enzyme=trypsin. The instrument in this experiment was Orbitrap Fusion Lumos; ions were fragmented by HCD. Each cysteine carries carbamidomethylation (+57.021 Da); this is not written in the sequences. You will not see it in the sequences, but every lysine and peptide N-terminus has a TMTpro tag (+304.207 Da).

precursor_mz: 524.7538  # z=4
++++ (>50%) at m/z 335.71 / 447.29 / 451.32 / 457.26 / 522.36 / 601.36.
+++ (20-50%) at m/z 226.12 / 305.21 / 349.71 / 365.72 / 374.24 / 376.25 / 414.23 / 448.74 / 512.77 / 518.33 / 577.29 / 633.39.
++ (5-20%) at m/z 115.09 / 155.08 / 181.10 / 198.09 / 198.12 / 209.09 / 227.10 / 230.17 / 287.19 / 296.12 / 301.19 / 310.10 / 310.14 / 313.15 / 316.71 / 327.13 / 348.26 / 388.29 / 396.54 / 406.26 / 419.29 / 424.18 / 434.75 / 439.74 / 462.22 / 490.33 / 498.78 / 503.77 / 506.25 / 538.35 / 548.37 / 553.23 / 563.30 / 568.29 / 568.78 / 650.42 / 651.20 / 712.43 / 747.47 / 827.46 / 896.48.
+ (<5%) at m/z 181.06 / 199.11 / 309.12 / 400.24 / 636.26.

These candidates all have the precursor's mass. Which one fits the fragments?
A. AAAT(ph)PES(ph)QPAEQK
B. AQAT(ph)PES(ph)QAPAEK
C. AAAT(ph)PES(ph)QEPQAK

AAAT(ph)PES(ph)QEPQAK, labeled C. The matched b and y ions number 4 for A, 2 for B and 8 for C.

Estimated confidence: high
Explained peaks:
ion	m/z
int(PQ-28)	198.12
int(PE-28)	199.11
int(PE-18)	209.09
int(PQ)	226.12
int(PE)	227.10
cleaved tag	305.21
a(1)	348.26
y(4)-17^2	365.72
y(4)^2	374.24
b(1)	376.25
a(2)	419.29
b(2)	447.29
y(1)	451.32
a(3)	490.33
b(3)	518.33
y(2)	522.36
b(4)-98	601.36
y(3)-17	633.39
y(3)	650.42
int(PES(ph)QE)	651.20
y(4)	747.47
b(6)-98	827.46